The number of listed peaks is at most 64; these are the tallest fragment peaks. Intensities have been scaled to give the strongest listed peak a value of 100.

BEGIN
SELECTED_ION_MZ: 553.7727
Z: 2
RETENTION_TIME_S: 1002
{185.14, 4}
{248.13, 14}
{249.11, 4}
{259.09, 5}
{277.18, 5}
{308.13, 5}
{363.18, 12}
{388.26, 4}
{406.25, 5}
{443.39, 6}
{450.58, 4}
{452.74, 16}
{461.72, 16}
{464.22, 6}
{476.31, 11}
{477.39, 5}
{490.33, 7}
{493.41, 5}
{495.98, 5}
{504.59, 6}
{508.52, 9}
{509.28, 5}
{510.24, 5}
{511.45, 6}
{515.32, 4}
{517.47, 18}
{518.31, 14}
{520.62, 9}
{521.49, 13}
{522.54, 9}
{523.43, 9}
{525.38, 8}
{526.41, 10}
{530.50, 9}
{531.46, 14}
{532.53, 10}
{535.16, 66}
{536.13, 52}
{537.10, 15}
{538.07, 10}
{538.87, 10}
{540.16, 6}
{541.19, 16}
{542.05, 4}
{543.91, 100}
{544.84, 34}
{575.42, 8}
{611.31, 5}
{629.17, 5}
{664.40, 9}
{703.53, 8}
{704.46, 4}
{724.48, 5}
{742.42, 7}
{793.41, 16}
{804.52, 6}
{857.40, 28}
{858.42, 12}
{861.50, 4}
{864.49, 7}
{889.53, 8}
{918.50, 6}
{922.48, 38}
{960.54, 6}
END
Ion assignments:
388.26,y4
535.16,y5 +M(ox)
664.40,y6 +Q(deam)
793.41,y7 +E
922.48,y8 +E
461.72,y8(2+)
185.14,b2 +AI
443.39,b4 +EE
889.53,b8
960.54,b9 +A
861.50,a8
First choice: AIEEQ(deam)M(ox)VAAK
Confidence: very high
Alternatives: -
Monoisotopic mass: 1105.5325 Da | Matched intensity: 23% | Measured neutral mass: 1105.531 Da | Residues the ladder does not order: A1-I2, V7-A8

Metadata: The sample was prepared from Homo sapiens. Conditions of this sample: strain: HEK293T; material: cells; treatment: bait: MALAT1-targeting guide RNA; method: CARPID proximity labelling, LC-MS/MS. Cleavage enzyme: trypsin. Fragments were measured at unit resolution, so match them within 0.5 m/z.